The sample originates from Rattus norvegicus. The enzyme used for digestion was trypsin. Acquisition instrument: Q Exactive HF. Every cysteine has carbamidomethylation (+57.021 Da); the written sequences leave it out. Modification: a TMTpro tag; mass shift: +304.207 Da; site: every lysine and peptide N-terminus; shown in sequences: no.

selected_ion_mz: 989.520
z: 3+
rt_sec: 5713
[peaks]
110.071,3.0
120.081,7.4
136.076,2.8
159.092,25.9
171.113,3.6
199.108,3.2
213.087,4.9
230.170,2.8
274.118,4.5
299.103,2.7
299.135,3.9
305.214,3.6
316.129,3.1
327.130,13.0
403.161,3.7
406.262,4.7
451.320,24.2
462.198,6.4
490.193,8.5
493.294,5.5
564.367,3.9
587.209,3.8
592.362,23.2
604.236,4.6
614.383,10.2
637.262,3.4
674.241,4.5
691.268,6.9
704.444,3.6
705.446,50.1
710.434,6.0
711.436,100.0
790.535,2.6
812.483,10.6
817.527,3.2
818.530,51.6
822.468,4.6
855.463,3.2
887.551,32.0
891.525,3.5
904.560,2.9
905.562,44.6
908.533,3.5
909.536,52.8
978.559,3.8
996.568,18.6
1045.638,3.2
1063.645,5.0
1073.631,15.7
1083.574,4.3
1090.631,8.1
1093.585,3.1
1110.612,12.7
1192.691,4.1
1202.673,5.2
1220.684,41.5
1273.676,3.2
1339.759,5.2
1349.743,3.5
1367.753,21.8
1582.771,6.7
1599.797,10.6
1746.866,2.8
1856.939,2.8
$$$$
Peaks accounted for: y1 451.32; y2 614.38; y3 711.44; y4 812.48; y5 909.54; y6 996.57; y7 1110.61; y8 1273.68; y11 1599.80; y12 1746.87; b1 406.26; b2 493.29; b3 592.36; b4 705.45; b5 818.53; b6 905.56; b8 1220.68; b9 1367.75; b13 1856.94; y5-H2O 891.53; y6-H2O 978.56; y7-NH3 1093.59; y11-NH3 1582.77; b6-H2O 887.55; b7-H2O 1073.63; b8-H2O 1202.67; b9-H2O 1349.74; a3 564.37; a5 790.54; a8 1192.69; a9 1339.76; internal PT-CO 171.11; internal PT 199.11; internal PD 213.09; internal SW 274.12; internal NSP 299.14; internal WE 316.13; internal PDN 327.13; internal SWE 403.16; internal YNSP 462.20; internal PDNY 490.19; internal PDNYN 604.24; internal PDNYNS 691.27; immonium F 120.08; immonium Y 136.08; immonium W 159.09; tag ion 305.21
Likeliest peptide: TSVLLSWEFPDNYNSPTPYK (prob. 99%)
Modifications: only the fixed ones
Formula: C126[13C]14H206N26[15N]4O40
Calculated mass: 2965.5359 Da
Matched intensity: 91%
Observed mass: 2965.538 Da